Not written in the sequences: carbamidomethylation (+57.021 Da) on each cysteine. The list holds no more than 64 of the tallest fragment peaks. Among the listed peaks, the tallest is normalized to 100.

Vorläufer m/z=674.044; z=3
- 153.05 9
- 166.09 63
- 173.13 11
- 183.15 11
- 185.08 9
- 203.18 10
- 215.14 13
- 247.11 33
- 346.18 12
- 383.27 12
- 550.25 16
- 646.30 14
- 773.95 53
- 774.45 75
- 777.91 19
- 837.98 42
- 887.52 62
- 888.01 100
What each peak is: y12++ = 773.95; y13++ +Q = 837.98; y14++ +V = 887.52; b2 +VM(ox) = 247.11; b3 +V = 346.18; y12++ isotope = 774.45; y14++ isotope = 888.01
Suggested sequence: VM(ox)VQPINLIFRYLQNR
Assignment confidence: tentative, 60%
Alternative assignments: none found
Precursor neutral mass: 2019.110 Da

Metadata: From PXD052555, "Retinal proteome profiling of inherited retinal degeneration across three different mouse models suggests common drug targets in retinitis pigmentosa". This one is from Mus musculus. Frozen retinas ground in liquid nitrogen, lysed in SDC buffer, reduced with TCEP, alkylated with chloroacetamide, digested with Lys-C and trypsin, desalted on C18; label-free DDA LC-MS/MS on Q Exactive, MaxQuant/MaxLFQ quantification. Sample details: material: retina; genotype: Pde6b rd10 homozygous; health: retinitis pigmentosa model; time: postnatal day 38; setting: dark rearing to postnatal day 28, then cyclic light rearing for 9 days; sex: female. Proteins were cut into peptides with trypsin. MS instrument: Q Exactive | fragmentation: HCD.